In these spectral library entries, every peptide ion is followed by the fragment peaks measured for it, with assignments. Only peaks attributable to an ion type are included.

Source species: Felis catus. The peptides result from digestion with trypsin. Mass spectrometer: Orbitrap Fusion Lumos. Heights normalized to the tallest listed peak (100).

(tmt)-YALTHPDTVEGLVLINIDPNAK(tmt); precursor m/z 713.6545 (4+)
110.071 12 immonium H
136.075 4 immonium Y
200.139 4 int(IN-CO)
212.103 3 int(PN)
228.134 6 int(IN)
230.170 11 whole tag
321.195 5 y4-NH3++
329.707 15 y4++
376.276 20 y1+
447.313 14 y2+
514.274 9 b7++
544.330 7 y3-NH3+
555.792 8 b8-H2O++
561.356 16 y3+
564.798 12 b8++
577.354 3 b3+
605.327 17 b9-H2O++
614.333 12 b9++
640.402 3 y4-H2O+
641.384 3 y4-NH3+
658.409 74 y4+
669.848 3 b10-H2O++
678.402 12 b4+
678.853 25 b10++
698.361 7 b11-H2O++
707.364 100 b11++
754.898 4 b12-H2O++
763.907 96 b12++
773.435 27 y5+
787.471 3 a5+
804.439 6 b13-H2O++
813.440 62 b13++
815.461 23 b5+
869.982 16 b14++
886.521 4 y6+
1000.563 6 y7+
ID confidence: near certain

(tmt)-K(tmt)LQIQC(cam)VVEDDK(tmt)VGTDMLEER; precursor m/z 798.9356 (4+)
175.119 52 y1+
230.170 62 whole tag
294.217 14 b1++
304.161 50 y2+
350.760 14 b2++
414.789 100 b3++
471.331 39 b4++
535.361 52 b5++
615.375 53 b6++
664.908 23 b7++
665.409 28 b7++ isotope
677.327 57 y5+
703.880 39 y10++
704.381 57 y10++ isotope
714.444 14 b8++
714.947 24 b8++ isotope
761.394 24 y11++
778.967 20 b9++
836.474 15 b10++
836.979 20 b10++ isotope
893.980 13 b11++
950.421 28 y8+
1069.708 14 b5+
ID confidence: near certain

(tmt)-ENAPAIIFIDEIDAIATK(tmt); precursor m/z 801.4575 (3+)
120.080 21 immonium F
229.117 7 int(ID)
230.169 11 whole tag
233.164 11 int(IF-CO)
245.076 8 int(DE)
261.159 7 int(IF)
282.178 1 int(PAI)
300.155 3 int(IDA)
340.149 3 int(IDE-H2O)
358.160 9 int(IDE)
374.243 2 int(IIF)
376.186 15 int(FID)
376.275 35 y1+
413.236 25 int(IDAI)
459.312 3 y2-H2O+
473.187 4 int(DEID)
473.254 3 b2+
477.322 43 y2+
489.269 5 int(IFID)
505.228 6 int(FIDE)
516.296 5 a3+
530.348 7 y3-H2O+
544.292 17 b3+
548.359 65 y3+
641.347 2 b4+
643.432 3 y4-H2O+
661.442 28 y4+
684.390 1 a5+
712.381 44 b5+
714.470 3 y5-H2O+
732.479 15 y5+
797.469 7 a6+
825.464 100 b6+
829.497 3 y6-H2O+
847.506 25 y6+
910.554 2 a7+
938.547 69 b7+
960.590 8 y7+
1085.615 27 b8+
1089.631 3 y8+
1198.696 6 b9+
1204.658 5 y9+
1313.723 3 b10+
1314.730 4 b10+ isotope
1442.766 3 b11+
ID confidence: near certain

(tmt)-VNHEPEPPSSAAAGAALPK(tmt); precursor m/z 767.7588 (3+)
110.071 5 immonium H
200.102 4 int(AAG)
230.170 25 whole tag
282.145 6 int(PPS)
324.155 11 int(PEP)
369.177 5 int(PPSS)
376.276 18 y1+
440.215 5 int(PPSSA)
468.242 9 b6++
473.328 100 y2+
511.251 8 int(PPSSAA)
516.767 10 b7++
580.339 13 b3+
586.412 14 y3+
608.812 6 b9++
643.321 12 b10-H2O++
652.326 8 b10++
657.447 10 y4+
678.840 30 b11-H2O++
681.384 6 a4+
683.897 9 y13++
687.845 18 b11++
709.381 44 b4+
714.360 11 b12-H2O++
723.363 26 b12++
728.481 5 y5+
758.879 9 b13++
785.506 23 y6+
787.393 15 b14++
856.546 6 y7+
907.481 11 a6+
927.584 6 y8+
935.476 54 b6+
ID confidence: near certain